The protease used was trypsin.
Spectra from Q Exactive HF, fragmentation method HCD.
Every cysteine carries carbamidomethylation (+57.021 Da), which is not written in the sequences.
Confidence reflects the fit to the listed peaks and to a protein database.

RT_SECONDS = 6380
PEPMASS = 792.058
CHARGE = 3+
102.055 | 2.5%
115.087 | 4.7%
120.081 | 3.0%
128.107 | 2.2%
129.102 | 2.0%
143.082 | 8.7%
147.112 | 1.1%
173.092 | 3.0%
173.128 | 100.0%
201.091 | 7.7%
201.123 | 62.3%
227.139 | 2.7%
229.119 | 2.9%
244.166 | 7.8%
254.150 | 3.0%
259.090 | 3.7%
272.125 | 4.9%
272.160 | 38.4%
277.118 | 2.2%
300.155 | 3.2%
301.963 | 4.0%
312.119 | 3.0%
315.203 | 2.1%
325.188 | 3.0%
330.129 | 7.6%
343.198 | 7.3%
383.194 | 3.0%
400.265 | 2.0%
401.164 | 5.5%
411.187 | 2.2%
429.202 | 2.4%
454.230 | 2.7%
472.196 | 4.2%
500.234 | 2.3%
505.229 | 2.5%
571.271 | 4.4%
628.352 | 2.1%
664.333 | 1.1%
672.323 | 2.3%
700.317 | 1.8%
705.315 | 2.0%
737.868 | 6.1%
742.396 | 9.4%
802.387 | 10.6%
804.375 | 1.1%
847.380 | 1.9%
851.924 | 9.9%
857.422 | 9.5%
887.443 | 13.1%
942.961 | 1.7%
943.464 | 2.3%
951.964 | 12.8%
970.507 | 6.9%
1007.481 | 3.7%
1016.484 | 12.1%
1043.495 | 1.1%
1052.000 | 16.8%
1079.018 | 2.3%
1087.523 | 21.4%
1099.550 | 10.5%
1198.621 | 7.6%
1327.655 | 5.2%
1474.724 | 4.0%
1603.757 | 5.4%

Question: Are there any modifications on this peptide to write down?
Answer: None to report.

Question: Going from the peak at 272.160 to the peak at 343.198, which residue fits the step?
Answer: Observed difference: 71.038. Matching residue: alanine (A). Residue mass: 71.037.

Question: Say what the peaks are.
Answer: y1 +K 147.112, y2 +P 244.166, y3 +R 400.265, y5 +NN 628.352, y6 +N 742.396, y7 +D 857.422, y8 +I 970.507, y9 +E 1099.550, y10 +V 1198.621, y11 +E 1327.655, y11 2+ 664.333, y12 +F 1474.724, y12 2+ 737.868, y13 +E 1603.757, y13 2+ 802.387, y14 2+ +V 851.924, y15 2+ +A 887.443, y16 2+ +E 951.964, y17 2+ +E 1016.484, y18 2+ +A 1052.000, y19 2+ +A 1087.523, b2 +SL 201.123, b3 +A 272.160, b4 +A 343.198, b7 +EEA 672.323, y1-H2O 129.102, y2-NH3 227.139, y16-H2O 2+ 942.961, y17-H2O 2+ 1007.481, y18-NH3 2+ 1043.495, y19-NH3 2+ 1079.018, b3-H2O 254.150, b4-H2O 325.188, b5-H2O 454.230, a2 173.128, a4 315.203, int(AA-CO) 115.087, int(AA) 143.082, int(VE) 229.119, int(EE) 259.090, int(AAE) 272.125, int(EF) 277.118, int(EAV) 300.155, int(AEE-H2O) 312.119, int(AEE) 330.129, int(AAEE) 401.164, int(VEFE) 505.229, imm. E 102.055, imm. F 120.081, y16-H2O 2+ iso1 943.464

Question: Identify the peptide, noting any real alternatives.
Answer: SLAAEEAVEFEVEIDNNNRPK (almost certain, 99%)